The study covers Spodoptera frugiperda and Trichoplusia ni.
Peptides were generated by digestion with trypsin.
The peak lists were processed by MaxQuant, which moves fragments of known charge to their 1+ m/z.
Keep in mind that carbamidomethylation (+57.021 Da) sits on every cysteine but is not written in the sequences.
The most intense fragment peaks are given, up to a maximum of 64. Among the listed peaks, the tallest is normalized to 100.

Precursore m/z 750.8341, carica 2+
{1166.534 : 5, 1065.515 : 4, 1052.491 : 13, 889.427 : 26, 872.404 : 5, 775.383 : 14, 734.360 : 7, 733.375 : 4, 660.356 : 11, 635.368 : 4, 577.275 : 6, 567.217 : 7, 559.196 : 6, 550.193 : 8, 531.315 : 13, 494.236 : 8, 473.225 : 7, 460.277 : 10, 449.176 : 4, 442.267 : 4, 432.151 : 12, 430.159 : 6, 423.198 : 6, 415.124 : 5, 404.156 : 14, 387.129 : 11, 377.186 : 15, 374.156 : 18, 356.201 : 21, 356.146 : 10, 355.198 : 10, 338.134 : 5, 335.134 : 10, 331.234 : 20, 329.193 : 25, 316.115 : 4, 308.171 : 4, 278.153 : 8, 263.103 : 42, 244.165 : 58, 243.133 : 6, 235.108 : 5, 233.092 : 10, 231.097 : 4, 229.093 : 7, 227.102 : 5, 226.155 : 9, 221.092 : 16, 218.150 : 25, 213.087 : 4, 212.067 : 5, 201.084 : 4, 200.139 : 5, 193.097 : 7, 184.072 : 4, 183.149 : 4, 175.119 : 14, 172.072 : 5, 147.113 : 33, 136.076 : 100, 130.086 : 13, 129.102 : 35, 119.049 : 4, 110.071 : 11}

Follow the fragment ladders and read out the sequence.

Precursor at m/z 750.8341 and 2+, hence neutral mass 1499.654 Da.

We read the y series from the C-terminus, starting from water plus a proton (19.018):
y1 147.113: +128.095 = K
y2 218.150: +71.037 = A
y3 331.234: +113.084 = L/I
y4 460.277: +129.043 = E
y5 531.315: +71.038 = A
y6 660.356: +129.041 = E
y7 775.383: +115.027 = D
y8 889.427: +114.044 = N
y9 1052.491: +163.064 = Y
y10 1166.534: +114.043 = N
MH+ exceeds the last y ion by 334.13, corresponding to a gap, left open

b ions: N-terminus first, starting mass one proton (1.007):
b2 221.092: +220.085 = a gap (could be G + Y, in either order)
b3 335.134: +114.042 = N
b4 449.176: +114.042 = N

Reading, N- to C-terminus: {220.085}NNYNDEAELAK (unresolved stretches are given as masses). L is written for L/I.

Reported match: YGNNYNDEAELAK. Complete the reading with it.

220.085 Da is YG, whose residues add up to 220.085.
The whole peptide comes to 1499.653 Da, against 1499.654 measured.

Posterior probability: 99%
Matched peaks: 147.113: y1 | 218.150: y2 | 331.234: y3 | 460.277: y4 | 531.315: y5 | 660.356: y6 | 775.383: y7 | 889.427: y8 | 1052.491: y9 | 1166.534: y10 | 221.092: b2 | 335.134: b3 | 449.176: b4 | 129.102: y1-H2O | 130.086: y1-NH3 | 200.139: y2-H2O | 442.267: y4-H2O | 872.404: y8-NH3 | 432.151: b4-NH3 | 193.097: a2 | 172.072: int(GN) | 229.093: int(NN) | 243.133: int(EL) | 316.115: int(DEA) | 430.159: int(NDEA) | 136.076: Y immonium